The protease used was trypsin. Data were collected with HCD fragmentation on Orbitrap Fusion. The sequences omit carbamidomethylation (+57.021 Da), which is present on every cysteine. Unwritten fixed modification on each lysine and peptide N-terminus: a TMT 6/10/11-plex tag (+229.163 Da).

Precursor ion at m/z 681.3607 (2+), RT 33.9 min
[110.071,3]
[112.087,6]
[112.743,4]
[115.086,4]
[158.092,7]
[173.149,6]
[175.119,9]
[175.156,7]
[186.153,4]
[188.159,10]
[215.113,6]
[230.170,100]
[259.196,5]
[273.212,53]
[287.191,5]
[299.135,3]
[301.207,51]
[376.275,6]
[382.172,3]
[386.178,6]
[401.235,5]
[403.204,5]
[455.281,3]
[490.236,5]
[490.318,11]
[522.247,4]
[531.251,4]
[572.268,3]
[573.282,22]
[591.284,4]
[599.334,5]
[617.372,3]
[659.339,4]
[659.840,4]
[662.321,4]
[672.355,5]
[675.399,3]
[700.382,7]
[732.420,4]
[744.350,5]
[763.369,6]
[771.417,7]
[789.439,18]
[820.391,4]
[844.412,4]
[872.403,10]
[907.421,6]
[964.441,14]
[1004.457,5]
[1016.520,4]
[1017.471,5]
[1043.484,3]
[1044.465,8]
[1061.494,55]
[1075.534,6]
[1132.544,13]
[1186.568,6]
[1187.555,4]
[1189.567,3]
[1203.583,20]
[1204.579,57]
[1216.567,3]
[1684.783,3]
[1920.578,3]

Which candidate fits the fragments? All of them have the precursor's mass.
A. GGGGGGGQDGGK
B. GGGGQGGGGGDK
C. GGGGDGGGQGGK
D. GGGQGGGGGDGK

C, peptide GGGGDGGGQGGK. A count of matched b and y ions gives 6 for A, 5 for B, 11 for C and 5 for D.

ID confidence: 99%
What each peak is: cleaved tag = 230.170, b5 = 573.282, y7 = 789.439, y3 = 490.318, b9 = 872.403, y1 = 376.275, y11 = 1075.534, b1 = 287.191, b8 = 744.350, a1 = 259.196, prec-H2O^2 = 672.355, b3 = 401.235, a9 = 844.412, y6 = 732.420, y5 = 675.399